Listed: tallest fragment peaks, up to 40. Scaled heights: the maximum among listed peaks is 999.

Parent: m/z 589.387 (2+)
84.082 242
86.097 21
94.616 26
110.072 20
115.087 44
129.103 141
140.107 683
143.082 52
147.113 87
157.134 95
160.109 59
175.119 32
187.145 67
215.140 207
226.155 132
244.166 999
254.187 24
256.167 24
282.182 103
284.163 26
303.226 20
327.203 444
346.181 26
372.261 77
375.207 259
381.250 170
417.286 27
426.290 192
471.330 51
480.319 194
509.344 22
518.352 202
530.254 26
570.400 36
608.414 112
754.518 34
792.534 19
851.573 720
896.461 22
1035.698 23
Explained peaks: 147.113 [y1], 244.166 [y2], 372.261 [y3], 471.330 [y4], 570.400 [y5], 754.518 [y6], 851.573 [y7], 426.290 [y7 2+], 1035.698 [y8], 518.352 [y8 2+], 143.082 [b2], 327.203 [b3], 129.103 [y1-H2O], 226.155 [y2-H2O], 115.087 [a2], 254.187 [int. K[Propionyl]P-CO], 256.167 [int. AK[Propionyl]], 282.182 [int. K[Propionyl]P], 381.250 [int. PK[Propionyl]V], 480.319 [int. PK[Propionyl]VV], 608.414 [int. PK[Propionyl]VVK], 84.082 [K-NH3 immonium]
Best match: AAK[Propionyl]PK[Propionyl]VVKPK (prob. 90%)
PTMs: propionylation on K3 and propionylation on K5
Formula: C56H100N14O13
Explained intensity: 71%
Protein's organism: Homo sapiens
Neutral mass: 1176.759 Da

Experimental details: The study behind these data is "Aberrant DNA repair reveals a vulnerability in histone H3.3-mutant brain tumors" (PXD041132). The sample material stems from Homo sapiens. The protein sample was treated with trypsin for digestion. Precursors were fragmented using HCD; instrument: Q Exactive HF.